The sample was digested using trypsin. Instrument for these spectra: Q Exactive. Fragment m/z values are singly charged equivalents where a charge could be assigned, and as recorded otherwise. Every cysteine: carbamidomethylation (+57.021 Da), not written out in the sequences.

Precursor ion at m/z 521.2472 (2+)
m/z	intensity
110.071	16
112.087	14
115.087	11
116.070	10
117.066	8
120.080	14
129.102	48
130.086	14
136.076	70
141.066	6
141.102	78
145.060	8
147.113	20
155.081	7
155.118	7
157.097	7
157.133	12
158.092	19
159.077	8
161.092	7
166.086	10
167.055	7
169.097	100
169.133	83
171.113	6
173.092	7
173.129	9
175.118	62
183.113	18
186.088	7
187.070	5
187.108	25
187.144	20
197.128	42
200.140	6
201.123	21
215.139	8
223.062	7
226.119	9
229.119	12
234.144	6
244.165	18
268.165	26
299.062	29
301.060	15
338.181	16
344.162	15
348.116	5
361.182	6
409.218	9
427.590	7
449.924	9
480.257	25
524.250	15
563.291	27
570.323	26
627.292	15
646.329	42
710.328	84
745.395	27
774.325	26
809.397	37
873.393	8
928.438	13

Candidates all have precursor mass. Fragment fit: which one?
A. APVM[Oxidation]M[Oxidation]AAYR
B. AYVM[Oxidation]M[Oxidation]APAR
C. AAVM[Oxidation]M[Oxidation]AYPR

APVM[Oxidation]M[Oxidation]AAYR, option A.

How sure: high, 99%
Assignments: {"immonium R-NH3": 112.087, "immonium Y": 136.076, "a2": 141.102, "y1-NH3": 158.092, "b2": 169.097, "y1": 175.118, "b3": 268.165, "y2": 338.181, "internal PVM[Oxidation]": 344.162, "y3": 409.218, "y4": 480.257, "y5-CH4SO": 563.291, "y5": 627.292, "y6-CH4SO": 710.328, "y6": 774.325, "y7-CH4SO": 809.397, "y7": 873.393}